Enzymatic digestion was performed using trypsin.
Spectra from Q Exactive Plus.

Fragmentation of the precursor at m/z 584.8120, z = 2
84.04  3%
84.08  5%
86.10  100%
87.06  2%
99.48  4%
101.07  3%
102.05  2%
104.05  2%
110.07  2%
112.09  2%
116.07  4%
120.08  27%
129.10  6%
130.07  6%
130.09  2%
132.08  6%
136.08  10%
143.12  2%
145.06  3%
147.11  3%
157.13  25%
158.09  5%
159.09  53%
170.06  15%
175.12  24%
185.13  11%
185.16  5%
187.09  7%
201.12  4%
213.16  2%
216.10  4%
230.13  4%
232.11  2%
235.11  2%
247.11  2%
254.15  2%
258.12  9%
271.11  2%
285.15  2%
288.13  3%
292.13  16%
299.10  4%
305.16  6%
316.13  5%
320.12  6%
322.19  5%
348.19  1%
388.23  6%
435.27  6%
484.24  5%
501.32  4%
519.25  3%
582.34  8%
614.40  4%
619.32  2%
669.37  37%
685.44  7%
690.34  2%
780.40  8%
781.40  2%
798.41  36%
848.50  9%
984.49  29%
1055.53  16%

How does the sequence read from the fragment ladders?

The precursor is at m/z 584.8120, its charge is 2+, and its neutral mass is 1167.609 Da.

y-ion ladder, read starting at the C-terminus, from H2O plus a proton (19.018):
y1 175.12: +156.10 = R
y2 322.19: +147.07 = F
y3 435.27: +113.08 = L/I
y4 582.34: +147.07 = F
y5 669.37: +87.03 = S
y6 798.41: +129.04 = E
y7 984.49: +186.08 = W
y8 1055.53: +71.04 = A
Interval from the last y ion to the full peptide (MH+): 113.09 = L/I

Assigned peptide IAWESFLFR, theoretical mass 1167.608 Da. The steps do not tell L from I, so the letters chosen there are not shown by the ladders.

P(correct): 0.99
What each peak is: 84.04 immonium E-H2O; 86.10 immonium L/I; 102.05 immonium E; 112.09 immonium R-NH3; 120.08 immonium F; 157.13 a(2); 158.09 y(1)-NH3; 159.09 immonium W; 175.12 y(1); 185.13 b(2); 230.13 internal AW-CO; 235.11 internal SF; 258.12 internal AW; 288.13 internal WE-CO; 305.16 y(2)-NH3; 316.13 internal WE; 322.19 y(2); 348.19 internal SFL; 435.27 y(3); 484.24 y(7)-NH3++; 582.34 y(4); 669.37 y(5); 780.40 y(6)-H2O; 798.41 y(6); 984.49 y(7); 1055.53 y(8)